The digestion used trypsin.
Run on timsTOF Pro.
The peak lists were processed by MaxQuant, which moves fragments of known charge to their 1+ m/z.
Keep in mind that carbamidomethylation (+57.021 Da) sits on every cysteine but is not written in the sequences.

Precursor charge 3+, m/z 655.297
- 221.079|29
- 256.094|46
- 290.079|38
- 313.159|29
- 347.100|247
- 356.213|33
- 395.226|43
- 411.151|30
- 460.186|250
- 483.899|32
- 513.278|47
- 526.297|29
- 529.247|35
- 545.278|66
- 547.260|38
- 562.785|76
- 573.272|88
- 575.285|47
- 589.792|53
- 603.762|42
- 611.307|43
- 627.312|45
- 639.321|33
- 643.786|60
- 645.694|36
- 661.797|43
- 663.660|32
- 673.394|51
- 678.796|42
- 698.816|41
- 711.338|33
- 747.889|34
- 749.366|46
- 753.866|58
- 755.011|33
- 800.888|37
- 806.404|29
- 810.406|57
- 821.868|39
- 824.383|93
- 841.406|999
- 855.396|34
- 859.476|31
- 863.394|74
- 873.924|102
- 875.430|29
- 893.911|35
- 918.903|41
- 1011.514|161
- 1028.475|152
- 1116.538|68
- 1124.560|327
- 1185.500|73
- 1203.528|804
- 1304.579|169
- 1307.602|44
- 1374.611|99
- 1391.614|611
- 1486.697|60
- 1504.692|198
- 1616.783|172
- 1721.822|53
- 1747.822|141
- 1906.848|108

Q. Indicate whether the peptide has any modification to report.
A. No reportable modification.

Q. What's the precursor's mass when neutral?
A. Neutral mass: 1962.869 Da; formula: (m/z − 1.00728) × 3.

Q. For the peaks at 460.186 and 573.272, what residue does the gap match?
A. The distance between the peaks is 113.086, which fits the residue mass of leucine or isoleucine (L/I), 113.084.

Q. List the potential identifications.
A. GCELISTPDQDHTDFTK - 99%

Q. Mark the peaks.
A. 290.079 -> int(CE), 347.100 -> b3, 395.226 -> y3, 460.186 -> b4, 545.278 -> a5, 573.272 -> b5, 611.307 -> y5, 643.786 -> y11-H2O²⁺, 800.888 -> y14-NH3²⁺, 863.394 -> y7, 873.924 -> y15²⁺, 1185.500 -> y10-H2O, 1203.528 -> y10, 1304.579 -> y11, 1391.614 -> y12, 1486.697 -> y13-H2O, 1504.692 -> y13, 1906.848 -> y16

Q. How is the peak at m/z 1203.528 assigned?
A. At m/z 1203.528: y10, corresponding to the last 10 residues (PDQDHTDFTK), charge 1+.

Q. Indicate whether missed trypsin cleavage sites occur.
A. Missed sites: 0.